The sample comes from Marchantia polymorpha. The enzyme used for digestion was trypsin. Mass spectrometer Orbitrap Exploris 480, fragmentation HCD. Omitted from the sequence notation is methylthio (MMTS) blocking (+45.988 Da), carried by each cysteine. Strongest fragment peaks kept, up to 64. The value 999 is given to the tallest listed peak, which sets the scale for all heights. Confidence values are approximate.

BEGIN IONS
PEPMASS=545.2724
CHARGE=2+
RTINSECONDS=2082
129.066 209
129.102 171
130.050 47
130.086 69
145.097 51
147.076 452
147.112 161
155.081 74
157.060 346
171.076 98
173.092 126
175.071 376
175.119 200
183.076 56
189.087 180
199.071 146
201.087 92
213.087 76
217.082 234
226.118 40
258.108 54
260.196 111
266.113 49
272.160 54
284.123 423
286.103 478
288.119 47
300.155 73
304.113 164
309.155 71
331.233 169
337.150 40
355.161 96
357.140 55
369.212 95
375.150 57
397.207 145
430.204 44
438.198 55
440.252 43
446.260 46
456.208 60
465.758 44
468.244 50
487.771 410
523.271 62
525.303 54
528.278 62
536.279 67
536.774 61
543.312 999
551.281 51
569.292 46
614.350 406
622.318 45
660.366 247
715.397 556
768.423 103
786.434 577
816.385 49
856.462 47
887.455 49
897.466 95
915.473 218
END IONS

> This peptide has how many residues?
11 residues long.

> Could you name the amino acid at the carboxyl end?
Lysine [K].

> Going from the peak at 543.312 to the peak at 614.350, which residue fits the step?
Gap: 71.038 | Match: alanine (A) | Residue mass: 71.037

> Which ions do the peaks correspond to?
543.312  y5
786.434  y8
715.397  y7
286.103  b3-H2O
147.076  a2
284.123  int(APD)
614.350  y6
175.071  b2
157.060  b2-H2O
217.082  int(SE)
915.473  y9
189.087  int(SE-CO)
129.102  y1-H2O
331.233  y3
304.113  b3
147.112  y1
199.071  int(SE-H2O)
397.207  int(PDAL)
173.092  int(AT)
260.196  y2
768.423  y8-H2O
355.161  int(APDA)
897.466  y9-H2O
201.087  int(EA)
213.087  int(PD)
155.081  int(AT-H2O)
300.155  int(DAL)
130.086  y1-NH3
375.150  b4
183.076  int(EA-H2O)
357.140  b4-H2O
272.160  y5++
525.303  y5-H2O
145.097  int(AT-CO)
288.119  int(SEA)
446.260  y4

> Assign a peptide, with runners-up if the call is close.
1) SSEATAPDALK, secure, 99%